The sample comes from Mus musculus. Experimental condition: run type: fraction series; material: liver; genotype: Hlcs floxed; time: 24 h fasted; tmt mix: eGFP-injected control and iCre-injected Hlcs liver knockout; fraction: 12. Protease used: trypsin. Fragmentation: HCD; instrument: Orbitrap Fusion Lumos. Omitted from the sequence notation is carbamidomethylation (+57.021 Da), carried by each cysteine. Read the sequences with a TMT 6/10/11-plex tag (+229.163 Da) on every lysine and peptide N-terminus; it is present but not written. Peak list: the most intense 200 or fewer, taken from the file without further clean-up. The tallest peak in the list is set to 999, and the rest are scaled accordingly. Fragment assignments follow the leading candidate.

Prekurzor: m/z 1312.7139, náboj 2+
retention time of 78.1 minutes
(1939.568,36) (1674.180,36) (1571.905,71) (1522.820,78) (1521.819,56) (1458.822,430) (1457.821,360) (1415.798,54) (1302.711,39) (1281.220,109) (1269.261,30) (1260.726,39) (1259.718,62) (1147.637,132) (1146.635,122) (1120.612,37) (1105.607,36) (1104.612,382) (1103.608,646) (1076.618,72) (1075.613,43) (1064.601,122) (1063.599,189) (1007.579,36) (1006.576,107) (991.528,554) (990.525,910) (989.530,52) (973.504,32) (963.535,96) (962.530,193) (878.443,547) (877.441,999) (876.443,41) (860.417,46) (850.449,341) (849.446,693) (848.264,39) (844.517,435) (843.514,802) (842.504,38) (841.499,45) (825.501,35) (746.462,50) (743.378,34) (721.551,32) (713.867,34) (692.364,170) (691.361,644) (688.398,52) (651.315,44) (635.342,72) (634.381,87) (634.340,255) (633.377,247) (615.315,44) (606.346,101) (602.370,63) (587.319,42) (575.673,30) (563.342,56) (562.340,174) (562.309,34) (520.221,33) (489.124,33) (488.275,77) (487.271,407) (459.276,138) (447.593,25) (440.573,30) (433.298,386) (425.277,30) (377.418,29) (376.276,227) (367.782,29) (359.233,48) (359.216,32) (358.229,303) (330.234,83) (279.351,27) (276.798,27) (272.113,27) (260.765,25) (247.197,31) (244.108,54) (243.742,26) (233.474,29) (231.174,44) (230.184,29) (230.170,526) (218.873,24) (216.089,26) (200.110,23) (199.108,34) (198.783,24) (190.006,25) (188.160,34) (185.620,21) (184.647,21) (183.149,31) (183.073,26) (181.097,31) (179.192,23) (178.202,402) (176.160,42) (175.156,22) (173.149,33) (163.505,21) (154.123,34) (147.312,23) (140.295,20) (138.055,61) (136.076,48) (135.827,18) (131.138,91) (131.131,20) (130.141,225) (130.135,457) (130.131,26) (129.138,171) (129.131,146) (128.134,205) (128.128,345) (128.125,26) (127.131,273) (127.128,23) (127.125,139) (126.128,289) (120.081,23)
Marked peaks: 376.276 y1 +K, 433.298 y2 +G, 562.340 y3 +E, 633.377 y4 +A, 746.462 y5 +L, 843.514 y6 +P, 1006.576 y7 +Y, 1063.599 y8 +G, 1521.819 y12, 358.229 b1 +Q, 487.271 b2 +E, 634.340 b3 +F, 691.361 b4 +G, 877.441 b5 +W, 990.525 b6 +I, 1103.608 b7 +I, 825.501 y6-18, 1146.635 y9-64, 1259.718 y10-64, 1457.821 y12-64, 860.417 b5-17, 973.504 b6-17, 330.234 a1, 459.276 a2, 606.346 a3, 849.446 a5, 962.530 a6, 1075.613 a7, 181.097 int. PT-18, 199.108 int. PT, 244.108 int. GW, 425.277 int. IIPT, 520.221 int. EFGW, 120.081 F immonium, 136.076 Y immonium, 230.170 cleaved tag, 126.128 reporter, 127.125 reporter, 127.128 reporter, 127.131 reporter, 128.125 reporter, 128.128 reporter, 128.134 reporter, 129.131 reporter, 129.138 reporter, 130.131 reporter, 130.135 reporter, 130.141 reporter, 131.131 reporter, 131.138 reporter, 231.174 cleaved tag M+1, 359.233 b1 M+1, 488.275 b2 M+1, 563.342 y3 M+1, 634.381 y4 M+1, 635.342 b3 M+1, 692.364 b4 M+1, 844.517 y6 M+1, 850.449 a5 M+1, 878.443 b5 M+1, 963.535 a6 M+1, 991.528 b6 M+1, 1007.579 y7 M+1, 1064.601 y8 M+1, 1104.612 b7 M+1, 1105.607 b7 M+2, 1147.637 y9-64 M+1, 1260.726 y10-64 M+1, 1458.822 y12-64 M+1, 1522.820 y12 M+1
Putative peptide: QEFGWIIPTLM(ox)GYPLAEGK [0.99]
Modifications: oxidation on M11
Calculated monoisotopic mass: 2623.4126 Da
Mass error: +0.3 ppm
Matched intensity: 86%
Bonds covered: 15 of 18
From protein: Carboxylesterase 1D (Ces1d, Q8VCT4)
Protein positions: 352-370
Organism: Mus musculus
Neutral mass: 2623.413 Da
Stretches of unproven order: P8-M11